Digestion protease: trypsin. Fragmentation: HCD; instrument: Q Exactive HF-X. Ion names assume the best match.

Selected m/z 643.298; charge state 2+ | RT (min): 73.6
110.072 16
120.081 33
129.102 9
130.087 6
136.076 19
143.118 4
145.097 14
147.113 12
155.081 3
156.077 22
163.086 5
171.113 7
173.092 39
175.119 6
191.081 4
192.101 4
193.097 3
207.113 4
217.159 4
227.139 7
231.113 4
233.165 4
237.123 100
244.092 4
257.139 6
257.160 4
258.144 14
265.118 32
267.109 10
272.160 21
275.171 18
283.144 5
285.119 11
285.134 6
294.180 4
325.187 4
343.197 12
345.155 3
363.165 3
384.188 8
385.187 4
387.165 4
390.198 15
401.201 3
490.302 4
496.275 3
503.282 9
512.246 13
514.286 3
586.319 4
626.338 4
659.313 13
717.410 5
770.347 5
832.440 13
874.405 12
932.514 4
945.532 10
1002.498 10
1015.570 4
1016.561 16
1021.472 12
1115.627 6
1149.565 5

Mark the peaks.
156.077 [y1 +H] | 285.119 [y2 +E] | 384.188 [y3 +V] | 512.246 [y5 +GA] | 659.313 [y6 +F] | 874.405 [y8 +SQ] | 1021.472 [y9 +F] | 265.118 [b2 +TY] | 267.109 [y2-H2O] | 770.347 [y7-NH3] | 385.187 [y7-H2O²⁺] | 237.123 [a2] | 143.118 [internal AV-CO] | 171.113 [internal AV] | 345.155 [internal FSQ-H2O] | 363.165 [internal FSQ] | 110.072 [immonium H] | 120.081 [immonium F] | 136.076 [immonium Y]

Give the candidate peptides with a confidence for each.
TYFSQFGAVEH (99%)

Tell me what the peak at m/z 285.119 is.
What appears at m/z 285.119 is y2, namely the last 2 residues (EH), charge 1+.

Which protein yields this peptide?
Heterogeneous nuclear ribonucleoprotein hrp1 (A0A0F7SXC5), residues 157 to 167.

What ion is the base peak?
That's a2 at m/z 237.123, in other words the first 2 residues (TY), charge 1+, minus CO.

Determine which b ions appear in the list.
b2.